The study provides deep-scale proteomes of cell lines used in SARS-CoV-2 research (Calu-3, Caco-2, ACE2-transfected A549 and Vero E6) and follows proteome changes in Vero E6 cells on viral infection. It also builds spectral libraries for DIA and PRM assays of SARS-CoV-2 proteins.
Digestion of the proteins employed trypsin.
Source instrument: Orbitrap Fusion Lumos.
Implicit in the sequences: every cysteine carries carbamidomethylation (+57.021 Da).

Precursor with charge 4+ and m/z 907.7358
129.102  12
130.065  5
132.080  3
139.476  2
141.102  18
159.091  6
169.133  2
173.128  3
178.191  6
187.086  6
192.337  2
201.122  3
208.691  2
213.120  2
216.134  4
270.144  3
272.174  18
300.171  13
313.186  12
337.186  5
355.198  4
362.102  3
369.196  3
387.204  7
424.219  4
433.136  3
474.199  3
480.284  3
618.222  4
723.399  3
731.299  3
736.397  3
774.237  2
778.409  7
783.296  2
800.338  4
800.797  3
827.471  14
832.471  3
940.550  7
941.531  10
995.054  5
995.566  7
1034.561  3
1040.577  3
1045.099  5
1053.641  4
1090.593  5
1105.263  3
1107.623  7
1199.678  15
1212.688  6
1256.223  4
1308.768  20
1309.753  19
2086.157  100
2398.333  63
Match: LWSLGQDDMAIPSKPPAASPEKPSALLGNSLALPR
Estimated confidence: 90%
Elemental formula: C162H263N43O49S; Mass error: +0.3 ppm; Matched intensity: 67%; Cleavages seen: 12 of 34; Neutral mass: 3626.914 Da
Ions assigned: W immonium at 159.091, SL-CO internal at 173.128, SL internal at 201.122, SK internal at 216.134, y(2) at 272.174, b(2) at 300.171, PSK internal at 313.186, PPAA internal at 337.186, PEK internal at 355.198, DDM internal at 362.102, b(3)-H2O at 369.196, b(3) at 387.204, PPAAS internal at 424.219, DDMA internal at 433.136, y(8) at 827.471, y(9) at 940.550, y(20)²⁺ at 995.054, y(21)-H2O²⁺ at 1034.561, y(10) at 1053.641, y(22)²⁺ at 1107.623, y(24)²⁺ at 1199.678, y(25)²⁺ at 1256.223, y(13) at 1308.768, y(21) at 2086.157, y(24) at 2398.333